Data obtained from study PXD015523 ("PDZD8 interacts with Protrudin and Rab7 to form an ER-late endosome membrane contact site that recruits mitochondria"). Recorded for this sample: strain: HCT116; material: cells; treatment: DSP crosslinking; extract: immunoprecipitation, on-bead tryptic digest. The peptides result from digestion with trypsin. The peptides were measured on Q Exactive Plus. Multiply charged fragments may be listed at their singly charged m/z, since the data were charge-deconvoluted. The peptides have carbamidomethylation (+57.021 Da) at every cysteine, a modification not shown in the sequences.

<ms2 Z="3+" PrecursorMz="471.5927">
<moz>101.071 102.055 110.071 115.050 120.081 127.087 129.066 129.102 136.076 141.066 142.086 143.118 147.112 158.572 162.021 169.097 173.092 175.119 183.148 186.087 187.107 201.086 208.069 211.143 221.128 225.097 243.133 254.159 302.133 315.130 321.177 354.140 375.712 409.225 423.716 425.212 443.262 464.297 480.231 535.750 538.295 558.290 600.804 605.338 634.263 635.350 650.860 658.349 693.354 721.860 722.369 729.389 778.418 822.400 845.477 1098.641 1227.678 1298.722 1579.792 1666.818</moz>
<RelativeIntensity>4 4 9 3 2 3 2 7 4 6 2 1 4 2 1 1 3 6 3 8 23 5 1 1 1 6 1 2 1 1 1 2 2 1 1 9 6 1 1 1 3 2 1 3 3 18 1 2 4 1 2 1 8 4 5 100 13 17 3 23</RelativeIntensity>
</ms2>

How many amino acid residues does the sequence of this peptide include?
Its length is 13 residues.

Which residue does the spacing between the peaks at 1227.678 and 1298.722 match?
gap=71.044; residue=alanine (A); residue mass=71.037

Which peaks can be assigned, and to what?
  1098.641 y9
  635.350 y5
  1298.722 y11
  1227.678 y10
  425.212 y3
  778.418 b8
  186.087 b3
  175.119 y1
  201.086 internal AE
  845.477 y7
  102.055 imm. E
  136.076 imm. Y
  101.071 internal GA-CO
  538.295 y4
  605.338 y10-H2O²⁺
  115.050 b2
  183.148 internal PL-CO
  173.092 internal AE-CO
  254.159 internal PR
  129.066 internal GA
  315.130 b4
  464.297 internal PRPL
  211.143 internal PL

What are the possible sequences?
GGAEPRPLPLSYR (prob. 99%)

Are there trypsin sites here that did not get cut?
No missed cleavages.